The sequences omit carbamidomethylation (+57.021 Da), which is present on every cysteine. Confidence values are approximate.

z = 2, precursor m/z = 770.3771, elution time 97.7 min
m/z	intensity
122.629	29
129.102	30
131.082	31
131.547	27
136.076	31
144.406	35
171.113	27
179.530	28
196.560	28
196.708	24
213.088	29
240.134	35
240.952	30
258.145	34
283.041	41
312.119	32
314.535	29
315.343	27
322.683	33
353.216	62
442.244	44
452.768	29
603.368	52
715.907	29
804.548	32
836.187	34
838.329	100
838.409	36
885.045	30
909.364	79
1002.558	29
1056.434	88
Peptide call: GISLLFASGDSGAGCK
Match probability: 90%
Mods: only the fixed ones
Chemical formula: C65H106N18O23S
Theoretical neutral mass: 1538.7399 Da
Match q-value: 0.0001
Protein match: Tripeptidyl-peptidase 1 (TPP1, A0A671XNG4)
Identified fragments:
y9 838.329
y10 909.364
y11 1056.434
b2 171.113
b3 258.145
y1-18 129.102
b3-18 240.134
b4-18 353.216

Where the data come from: Taxonomy: Sparus aurata. Conditions of this sample: material: liver; trial: net handling; time: 45 days. Cleaved with trypsin. The instrument in this experiment was Q Exactive.